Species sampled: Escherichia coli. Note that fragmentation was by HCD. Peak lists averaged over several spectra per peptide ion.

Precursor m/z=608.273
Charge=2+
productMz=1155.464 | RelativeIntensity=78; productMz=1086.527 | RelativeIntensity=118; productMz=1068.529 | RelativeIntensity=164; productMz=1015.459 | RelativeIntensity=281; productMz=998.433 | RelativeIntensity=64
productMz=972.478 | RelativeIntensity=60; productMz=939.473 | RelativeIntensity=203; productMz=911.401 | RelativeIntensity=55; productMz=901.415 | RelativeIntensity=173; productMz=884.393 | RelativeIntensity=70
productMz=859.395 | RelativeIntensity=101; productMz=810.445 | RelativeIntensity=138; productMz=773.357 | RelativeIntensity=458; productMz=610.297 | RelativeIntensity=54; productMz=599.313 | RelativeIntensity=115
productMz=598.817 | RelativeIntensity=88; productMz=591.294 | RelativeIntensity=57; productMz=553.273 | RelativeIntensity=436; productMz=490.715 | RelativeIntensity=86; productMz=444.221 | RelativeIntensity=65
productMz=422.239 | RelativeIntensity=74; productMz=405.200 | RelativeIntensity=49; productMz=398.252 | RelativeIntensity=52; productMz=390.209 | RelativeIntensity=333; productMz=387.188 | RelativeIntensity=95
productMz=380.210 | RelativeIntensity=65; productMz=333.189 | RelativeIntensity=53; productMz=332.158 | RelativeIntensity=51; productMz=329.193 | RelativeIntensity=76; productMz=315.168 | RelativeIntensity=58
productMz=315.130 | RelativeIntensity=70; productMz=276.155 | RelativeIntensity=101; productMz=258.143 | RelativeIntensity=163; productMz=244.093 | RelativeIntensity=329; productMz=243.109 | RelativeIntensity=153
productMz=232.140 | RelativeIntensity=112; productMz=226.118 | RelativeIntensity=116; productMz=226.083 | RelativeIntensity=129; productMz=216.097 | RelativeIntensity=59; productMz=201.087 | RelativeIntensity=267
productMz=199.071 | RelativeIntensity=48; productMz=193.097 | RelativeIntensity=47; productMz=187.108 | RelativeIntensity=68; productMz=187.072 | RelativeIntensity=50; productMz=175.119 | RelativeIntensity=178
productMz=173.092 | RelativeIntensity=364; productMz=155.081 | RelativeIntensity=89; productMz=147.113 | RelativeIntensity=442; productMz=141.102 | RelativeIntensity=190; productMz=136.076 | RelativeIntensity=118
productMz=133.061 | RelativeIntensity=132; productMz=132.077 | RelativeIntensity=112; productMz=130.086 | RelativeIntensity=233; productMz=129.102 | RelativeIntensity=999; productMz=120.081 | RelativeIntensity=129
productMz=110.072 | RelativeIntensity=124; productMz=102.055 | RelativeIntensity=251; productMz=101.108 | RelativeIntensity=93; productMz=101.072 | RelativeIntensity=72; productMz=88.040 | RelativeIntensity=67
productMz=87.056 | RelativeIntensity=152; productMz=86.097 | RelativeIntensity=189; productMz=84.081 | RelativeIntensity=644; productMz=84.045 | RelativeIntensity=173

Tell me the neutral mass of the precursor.
Result 1214.531 Da; calc: (m/z − 1.00728) × 2.

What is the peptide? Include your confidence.
AENQY(+57.02)YGTGR
Conf.: 99%

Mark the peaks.
773.357  y6
553.273  y5
173.092  a2
390.209  y4
1015.459  y8
201.087  b2
102.055  imm E
175.119  y1
901.415  y7
84.045  imm E-H2O
87.056  imm N
136.076  imm Y
232.140  y2
101.072  imm Q
315.130  b3
884.393  y7-NH3
998.433  y8-NH3
216.097  internal-GTG
333.189  y3

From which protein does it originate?
Small ribosomal subunit protein uS9 (rpsI, P0A7X3), residues 2 to 11.

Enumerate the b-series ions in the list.
b2 and b3.

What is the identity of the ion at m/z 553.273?
m/z 553.273 represents y5, namely the last 5 residues (YGTGR), charge 1+.